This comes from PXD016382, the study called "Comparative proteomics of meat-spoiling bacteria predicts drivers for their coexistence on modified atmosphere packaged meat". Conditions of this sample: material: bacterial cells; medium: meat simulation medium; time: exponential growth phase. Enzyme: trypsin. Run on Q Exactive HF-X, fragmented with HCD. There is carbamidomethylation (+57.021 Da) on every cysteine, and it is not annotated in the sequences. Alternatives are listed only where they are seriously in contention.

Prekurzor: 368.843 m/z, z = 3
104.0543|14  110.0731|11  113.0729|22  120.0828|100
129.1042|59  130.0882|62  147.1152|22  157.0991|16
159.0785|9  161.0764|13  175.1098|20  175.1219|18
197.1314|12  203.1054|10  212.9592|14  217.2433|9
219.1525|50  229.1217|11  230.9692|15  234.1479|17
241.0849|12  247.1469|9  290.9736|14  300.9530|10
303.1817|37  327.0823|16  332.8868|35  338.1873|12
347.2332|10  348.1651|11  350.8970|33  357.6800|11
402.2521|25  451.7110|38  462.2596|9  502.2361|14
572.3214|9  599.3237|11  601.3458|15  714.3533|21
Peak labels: {"imm(M)": 104.0543, "imm(H)": 110.0731, "y1-H2O": 129.1042, "y1-NH3": 130.0882, "y1": 147.1152, "a2": 175.1098, "b2": 203.1054, "y2": 234.1479, "y3": 347.2332, "y6++": 357.6800, "y8++": 451.7110, "y4": 462.2596, "y9++": 502.2361, "y5": 599.3237, "y6": 714.3533}
Proposed peptide: TTGMDHDLSK
Reliability: 99%
Mods: none
Elemental formula: C44H73N13O18S
Explained intensity: 38%
Species: Carnobacterium divergens
Measured neutral mass: 1103.507 Da
Order taken from the database: G3-M4